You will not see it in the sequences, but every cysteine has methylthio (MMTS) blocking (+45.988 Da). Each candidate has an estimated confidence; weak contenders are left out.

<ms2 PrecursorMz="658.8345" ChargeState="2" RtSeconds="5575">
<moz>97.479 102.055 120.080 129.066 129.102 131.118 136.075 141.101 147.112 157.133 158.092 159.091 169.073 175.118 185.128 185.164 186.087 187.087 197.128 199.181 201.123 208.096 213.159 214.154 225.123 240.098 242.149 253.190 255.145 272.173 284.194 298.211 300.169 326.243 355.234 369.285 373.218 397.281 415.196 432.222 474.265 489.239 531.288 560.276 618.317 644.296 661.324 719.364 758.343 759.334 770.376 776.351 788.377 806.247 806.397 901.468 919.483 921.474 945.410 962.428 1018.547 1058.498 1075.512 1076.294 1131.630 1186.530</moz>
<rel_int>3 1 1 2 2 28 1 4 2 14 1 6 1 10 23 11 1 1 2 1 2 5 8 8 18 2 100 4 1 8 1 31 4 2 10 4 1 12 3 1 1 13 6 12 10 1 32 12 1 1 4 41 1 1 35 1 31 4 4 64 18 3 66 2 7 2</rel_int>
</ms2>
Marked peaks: {"b2": 242.15, "y9": 1075.51, "y8": 962.43, "y7": 776.35, "y6": 661.32, "b2-NH3": 225.12, "y4": 489.24, "y5": 560.28, "b3": 355.23, "y1": 175.12, "a2": 214.15, "int(IW-CO)": 272.17, "W immonium": 159.09, "int(IW)": 300.17, "y8-NH3": 945.41, "y3-NH3": 415.20, "int(AG)": 129.07, "y7-H2O": 758.34, "y6-NH3": 644.30, "int(GQ)": 186.09, "y3": 432.22, "E immonium": 102.06, "y1-NH3": 158.09}
ID: LQIWDTAGQER 60% / LQLWDTAGQER 35%
Measured neutral mass: 1315.654 Da

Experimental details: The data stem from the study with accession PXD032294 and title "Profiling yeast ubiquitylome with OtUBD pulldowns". Sampled organism(s): Saccharomyces cerevisiae. Conditions of this sample: material: whole cell lysate, affinity pulldown eluate; medium: YPD; time: mid-exponential phase. Protease: trypsin. Instrument of acquisition: Q Exactive.